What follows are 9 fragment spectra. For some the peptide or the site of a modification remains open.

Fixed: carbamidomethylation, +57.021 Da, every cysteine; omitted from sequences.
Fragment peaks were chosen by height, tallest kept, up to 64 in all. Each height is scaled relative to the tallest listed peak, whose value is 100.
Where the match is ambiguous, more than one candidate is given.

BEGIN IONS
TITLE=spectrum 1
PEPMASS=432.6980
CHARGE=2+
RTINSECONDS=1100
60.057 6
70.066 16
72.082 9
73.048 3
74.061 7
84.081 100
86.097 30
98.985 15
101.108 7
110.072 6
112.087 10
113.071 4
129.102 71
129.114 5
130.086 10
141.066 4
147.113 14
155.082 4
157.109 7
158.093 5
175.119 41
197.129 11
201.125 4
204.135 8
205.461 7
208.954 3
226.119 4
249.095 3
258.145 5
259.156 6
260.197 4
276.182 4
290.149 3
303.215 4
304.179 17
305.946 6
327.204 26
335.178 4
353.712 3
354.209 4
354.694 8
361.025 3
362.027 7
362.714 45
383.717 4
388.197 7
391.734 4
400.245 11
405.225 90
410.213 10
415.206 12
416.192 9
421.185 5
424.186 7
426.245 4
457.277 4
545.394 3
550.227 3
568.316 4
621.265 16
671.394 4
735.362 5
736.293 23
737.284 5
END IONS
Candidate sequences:
1) KDAEMDR: very likely
Mods: none | Chemical formula: C33H57N11O14S | Matched intensity: 30% | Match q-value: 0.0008
Marked peaks:
84.081,imm K-17
101.108,a1
112.087,imm R-17
129.114,imm R
157.109,y1-18
158.093,y1-17
175.119,y1
226.119,b2-18
290.149,y2
421.185,y3
424.186,parent-17^2
550.227,y4
621.265,y5
736.293,y6

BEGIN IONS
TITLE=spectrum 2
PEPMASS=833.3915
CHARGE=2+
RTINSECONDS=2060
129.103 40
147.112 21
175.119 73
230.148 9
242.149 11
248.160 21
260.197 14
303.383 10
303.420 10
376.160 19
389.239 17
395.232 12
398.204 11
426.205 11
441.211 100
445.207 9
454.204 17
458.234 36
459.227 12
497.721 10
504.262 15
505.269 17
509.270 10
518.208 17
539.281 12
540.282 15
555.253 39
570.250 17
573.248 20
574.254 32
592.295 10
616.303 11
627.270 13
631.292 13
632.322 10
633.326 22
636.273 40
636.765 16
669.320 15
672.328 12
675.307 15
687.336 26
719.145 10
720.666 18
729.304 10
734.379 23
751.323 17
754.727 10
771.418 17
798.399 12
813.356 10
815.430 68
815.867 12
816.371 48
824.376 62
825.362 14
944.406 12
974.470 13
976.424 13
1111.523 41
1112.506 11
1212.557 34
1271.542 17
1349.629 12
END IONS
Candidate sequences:
1) SSAAHTHSNTYNFTK: near certain
Mods: none | Chemical formula: C71H104N22O25 | Matched intensity: 36% | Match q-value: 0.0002
Marked peaks:
129.103,y1-18
147.112,y1
230.148,y2-18
248.160,y2
395.232,y3
454.204,b5
497.721,b10^2
509.270,y4
555.253,b6
570.250,b11-18^2
627.270,b12-18^2
636.273,b12^2
672.328,y5
675.307,y11^2
751.323,b14-18^2
824.376,parent-18^2
974.470,y8
976.424,b10-18
1111.523,y9
1212.557,y10
1271.542,b12
1349.629,y11

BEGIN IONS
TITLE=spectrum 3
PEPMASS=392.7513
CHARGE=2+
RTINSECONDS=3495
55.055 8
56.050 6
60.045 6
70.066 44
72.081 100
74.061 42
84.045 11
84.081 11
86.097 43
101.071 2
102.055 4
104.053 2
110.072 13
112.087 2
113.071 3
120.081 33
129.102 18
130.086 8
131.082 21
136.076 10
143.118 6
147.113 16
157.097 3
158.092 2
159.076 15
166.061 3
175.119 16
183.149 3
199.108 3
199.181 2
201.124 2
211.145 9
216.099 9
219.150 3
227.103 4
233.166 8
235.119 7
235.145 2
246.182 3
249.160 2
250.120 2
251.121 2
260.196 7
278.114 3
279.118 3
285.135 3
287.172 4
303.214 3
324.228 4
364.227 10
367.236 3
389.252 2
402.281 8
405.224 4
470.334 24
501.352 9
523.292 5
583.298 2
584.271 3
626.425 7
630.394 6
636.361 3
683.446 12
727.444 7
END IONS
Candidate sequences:
1) TGGVPLIK: very likely
Mods: none | Chemical formula: C36H65N9O10 | Matched intensity: 62% | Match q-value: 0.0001
Marked peaks:
70.066,imm P
72.081,imm V
74.061,a1
84.081,imm K-17
86.097,imm L/I
129.102,y1-18
130.086,y1-17
131.082,a2
147.113,y1
157.097,int(GV)
159.076,b2
183.149,int(PL-28)
211.145,int(PL)
216.099,b3
260.196,y2
324.228,int(PLI)
367.236,int(GVPL)
470.334,y4
626.425,y6
683.446,y7

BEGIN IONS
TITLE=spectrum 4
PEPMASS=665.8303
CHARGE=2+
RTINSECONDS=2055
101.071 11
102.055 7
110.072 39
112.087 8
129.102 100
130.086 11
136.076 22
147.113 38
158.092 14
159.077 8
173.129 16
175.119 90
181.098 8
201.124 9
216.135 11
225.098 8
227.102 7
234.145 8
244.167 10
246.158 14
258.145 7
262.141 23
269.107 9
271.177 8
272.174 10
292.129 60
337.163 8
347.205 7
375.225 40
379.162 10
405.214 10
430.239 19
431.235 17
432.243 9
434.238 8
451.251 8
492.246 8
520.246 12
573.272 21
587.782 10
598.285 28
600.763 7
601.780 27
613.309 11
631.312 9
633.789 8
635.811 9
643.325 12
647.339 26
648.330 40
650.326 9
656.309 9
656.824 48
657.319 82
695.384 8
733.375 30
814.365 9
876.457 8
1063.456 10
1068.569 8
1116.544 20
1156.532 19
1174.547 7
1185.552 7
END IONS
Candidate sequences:
1) KGPEADSEWRR: near certain
Mods: none | Chemical formula: C56H87N19O19 | Matched intensity: 32% | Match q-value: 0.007
Marked peaks:
102.055,imm E
112.087,imm R-17
158.092,y1-17
175.119,y1
573.272,y9^2
598.285,b6
601.780,y10^2
656.824,parent-18^2
657.319,parent-17^2
733.375,y5
814.365,b8
1156.532,b10

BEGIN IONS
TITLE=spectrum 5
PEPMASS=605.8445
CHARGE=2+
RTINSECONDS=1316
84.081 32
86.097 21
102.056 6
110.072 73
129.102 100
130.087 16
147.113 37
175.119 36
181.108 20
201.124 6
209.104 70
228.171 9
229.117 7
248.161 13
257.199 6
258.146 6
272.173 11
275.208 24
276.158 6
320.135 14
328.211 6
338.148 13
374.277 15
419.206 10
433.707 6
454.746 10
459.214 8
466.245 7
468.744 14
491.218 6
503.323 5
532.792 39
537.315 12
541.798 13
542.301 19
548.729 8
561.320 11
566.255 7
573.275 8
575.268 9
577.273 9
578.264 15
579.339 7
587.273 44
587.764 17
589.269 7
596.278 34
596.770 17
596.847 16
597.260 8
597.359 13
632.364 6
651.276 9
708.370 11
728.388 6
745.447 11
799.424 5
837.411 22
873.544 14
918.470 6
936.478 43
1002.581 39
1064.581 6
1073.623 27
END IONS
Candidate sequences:
1) HAEKIEEVKK: near certain
Mods: none | Chemical formula: C53H91N15O17 | Matched intensity: 67% | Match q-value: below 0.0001
Marked peaks:
84.081,imm K-17
86.097,imm L/I
102.056,imm E
110.072,imm H
129.102,y1-18
130.087,y1-17
147.113,y1
181.108,a2
201.124,int(EV-28)
209.104,b2
228.171,int(VK)
229.117,int(EV)
257.199,y2-18
258.146,int(EK)
275.208,y2
320.135,b3-18
338.148,b3
374.277,y3
419.206,b7^2
466.245,b4
468.744,b8^2
503.323,y4
532.792,b9^2
537.315,y9^2
561.320,b5-18
632.364,y5
708.370,b6
745.447,y6
837.411,b7
873.544,y7
918.470,b8-18
936.478,b8
1002.581,y8
1064.581,b9
1073.623,y9

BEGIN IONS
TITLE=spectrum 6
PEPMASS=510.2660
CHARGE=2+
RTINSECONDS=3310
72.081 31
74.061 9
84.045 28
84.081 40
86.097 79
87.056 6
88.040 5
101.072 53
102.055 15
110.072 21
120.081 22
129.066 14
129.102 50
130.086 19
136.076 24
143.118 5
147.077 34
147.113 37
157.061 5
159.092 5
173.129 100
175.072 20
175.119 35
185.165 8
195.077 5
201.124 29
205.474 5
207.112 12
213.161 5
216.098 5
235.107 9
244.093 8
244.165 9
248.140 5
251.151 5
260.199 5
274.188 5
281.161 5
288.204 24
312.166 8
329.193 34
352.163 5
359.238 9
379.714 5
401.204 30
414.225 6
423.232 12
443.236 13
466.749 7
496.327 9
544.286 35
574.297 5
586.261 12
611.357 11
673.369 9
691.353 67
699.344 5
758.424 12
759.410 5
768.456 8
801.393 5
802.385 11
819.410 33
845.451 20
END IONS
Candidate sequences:
1) SLQFTNPGR: near certain
Mods: none | Chemical formula: C44H70N14O14 | Matched intensity: 46% | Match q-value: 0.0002
Marked peaks:
74.061,imm T
84.045,imm Q-17
86.097,imm L/I
87.056,imm N
101.072,imm Q
120.081,imm F
173.129,a2
175.119,y1
201.124,b2
216.098,int(TN)
312.166,y3-17
329.193,y3
401.204,y7-18^2
443.236,y4
466.749,y8^2
544.286,y5
801.393,y7-18
802.385,y7-17
819.410,y7

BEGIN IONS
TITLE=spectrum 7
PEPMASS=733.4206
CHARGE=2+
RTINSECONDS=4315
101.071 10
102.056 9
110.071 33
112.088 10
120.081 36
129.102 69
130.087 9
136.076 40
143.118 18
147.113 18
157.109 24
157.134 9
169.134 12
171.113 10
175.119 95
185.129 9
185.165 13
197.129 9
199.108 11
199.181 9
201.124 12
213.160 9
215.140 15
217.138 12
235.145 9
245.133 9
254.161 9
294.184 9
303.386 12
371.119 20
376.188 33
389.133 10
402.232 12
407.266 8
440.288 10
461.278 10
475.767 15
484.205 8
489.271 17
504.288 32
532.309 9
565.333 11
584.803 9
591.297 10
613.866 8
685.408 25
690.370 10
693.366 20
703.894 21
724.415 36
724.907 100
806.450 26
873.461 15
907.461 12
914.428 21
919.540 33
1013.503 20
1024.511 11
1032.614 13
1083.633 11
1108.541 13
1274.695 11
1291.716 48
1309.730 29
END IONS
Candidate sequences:
1) RPEIGHIFLLDR: near certain
Mods: none | Chemical formula: C67H108N20O17 | Matched intensity: 41% | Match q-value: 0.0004
Marked peaks:
102.056,imm E
110.071,imm H
112.088,imm R-17
120.081,imm F
157.109,y1-18
175.119,y1
254.161,b2
402.232,b7^2
475.767,b8^2
489.271,int(FLLD)
532.309,b9^2
690.370,b6
724.415,parent-18^2
724.907,parent-17^2
1083.633,y9
1274.695,b11-17
1291.716,b11
1309.730,y11

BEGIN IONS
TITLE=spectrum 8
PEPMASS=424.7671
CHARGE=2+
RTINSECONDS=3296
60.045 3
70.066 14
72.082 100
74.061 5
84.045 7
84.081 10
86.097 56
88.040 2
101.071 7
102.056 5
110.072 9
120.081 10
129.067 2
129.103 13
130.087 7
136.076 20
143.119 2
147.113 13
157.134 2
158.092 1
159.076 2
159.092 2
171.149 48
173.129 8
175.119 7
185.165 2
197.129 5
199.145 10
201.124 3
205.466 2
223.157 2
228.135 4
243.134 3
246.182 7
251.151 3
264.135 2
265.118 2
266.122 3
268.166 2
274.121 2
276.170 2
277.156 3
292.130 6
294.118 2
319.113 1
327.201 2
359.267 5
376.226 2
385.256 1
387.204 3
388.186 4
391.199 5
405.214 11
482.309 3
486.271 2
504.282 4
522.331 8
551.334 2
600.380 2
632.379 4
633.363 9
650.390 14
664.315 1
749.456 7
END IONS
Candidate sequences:
1) VVQYLVK: near certain
Mods: none | Chemical formula: C41H69N9O10 | Matched intensity: 74% | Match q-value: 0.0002
Marked peaks:
72.082,imm V
84.045,imm Q-17
84.081,imm K-17
86.097,imm L/I
101.071,imm Q
129.103,y1-18
130.087,y1-17
136.076,imm Y
147.113,y1
171.149,a2
199.145,b2
228.135,int(VQ)
246.182,y2
264.135,int(QY-28)
277.156,int(YL)
292.130,int(QY)
327.201,b3
359.267,y3
376.226,int(YLV)
391.199,int(VQY)
405.214,int(QYL)
504.282,int(VQYL)
522.331,y4
633.363,y5-17
650.390,y5
749.456,y6

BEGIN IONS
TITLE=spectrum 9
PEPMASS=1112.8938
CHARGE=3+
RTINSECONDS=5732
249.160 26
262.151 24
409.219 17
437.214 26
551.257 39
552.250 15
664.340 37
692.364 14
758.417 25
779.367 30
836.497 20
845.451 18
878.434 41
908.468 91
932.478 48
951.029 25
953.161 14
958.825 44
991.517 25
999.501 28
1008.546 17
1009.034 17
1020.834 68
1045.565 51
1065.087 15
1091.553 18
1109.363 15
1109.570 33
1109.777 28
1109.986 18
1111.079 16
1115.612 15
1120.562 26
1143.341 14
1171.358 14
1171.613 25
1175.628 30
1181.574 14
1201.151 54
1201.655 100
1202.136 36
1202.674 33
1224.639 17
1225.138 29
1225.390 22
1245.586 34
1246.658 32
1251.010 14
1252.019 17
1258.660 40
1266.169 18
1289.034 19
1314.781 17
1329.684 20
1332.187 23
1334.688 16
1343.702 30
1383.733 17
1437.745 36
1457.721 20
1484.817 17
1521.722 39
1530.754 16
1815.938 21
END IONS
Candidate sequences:
1) YLPELM[Oxidation]AEKDSLDPSFTHAMQLLTAEIEK: toss-up
Marked peaks:
249.160,a2
692.364,y12^2
908.468,y16^2
1020.834,y27^3
1091.553,b9
1175.628,y10
1246.658,y11
1383.733,y12
1457.721,b13-64
1521.722,b13
1530.754,y27^2
1815.938,y16

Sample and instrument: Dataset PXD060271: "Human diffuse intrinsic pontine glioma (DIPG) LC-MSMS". The analysed material came from Homo sapiens. The sample: material: cells; extract: anti-Flag immunoprecipitation. Enzyme: trypsin. The instrument in this experiment was Q Exactive HF; ions were fragmented by HCD.